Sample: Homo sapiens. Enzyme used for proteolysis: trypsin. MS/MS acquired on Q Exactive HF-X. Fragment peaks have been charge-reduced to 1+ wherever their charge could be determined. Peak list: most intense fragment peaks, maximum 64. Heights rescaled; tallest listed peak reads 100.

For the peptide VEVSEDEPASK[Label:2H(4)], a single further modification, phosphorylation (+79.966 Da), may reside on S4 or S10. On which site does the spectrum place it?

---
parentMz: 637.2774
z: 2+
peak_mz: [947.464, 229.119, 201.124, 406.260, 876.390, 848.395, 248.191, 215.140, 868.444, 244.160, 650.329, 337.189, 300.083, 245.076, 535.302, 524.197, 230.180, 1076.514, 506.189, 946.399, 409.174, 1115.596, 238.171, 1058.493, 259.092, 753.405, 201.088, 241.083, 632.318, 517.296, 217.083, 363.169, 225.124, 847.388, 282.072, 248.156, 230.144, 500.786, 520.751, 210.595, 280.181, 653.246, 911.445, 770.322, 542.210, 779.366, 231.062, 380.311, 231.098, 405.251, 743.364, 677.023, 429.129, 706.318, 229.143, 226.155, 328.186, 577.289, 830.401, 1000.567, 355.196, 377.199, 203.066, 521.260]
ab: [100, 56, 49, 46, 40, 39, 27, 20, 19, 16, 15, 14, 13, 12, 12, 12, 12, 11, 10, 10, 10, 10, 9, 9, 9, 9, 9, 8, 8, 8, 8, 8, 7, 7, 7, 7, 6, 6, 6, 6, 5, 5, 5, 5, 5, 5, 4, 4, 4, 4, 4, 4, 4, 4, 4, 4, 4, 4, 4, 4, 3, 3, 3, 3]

The modification must be on S4, not on S10, to fit y4 at 406.260, y5 at 535.302 and y6 at 650.329. S4 is the site: VEVS[Phospho]EDEPASK[Label:2H(4)].

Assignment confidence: 99%
Assignments: 201.124: a2, 217.083: int ED-CO, 229.119: b2, 238.171: y2, 245.076: int ED, 328.186: b3, 406.260: y4, 517.296: y5-H2O, 535.302: y5, 632.318: y6-H2O, 650.329: y6, 770.322: b7-H3PO4, 779.366: y7, 848.395: y8-H3PO4, 947.464: y9-H3PO4, 1076.514: y10-H3PO4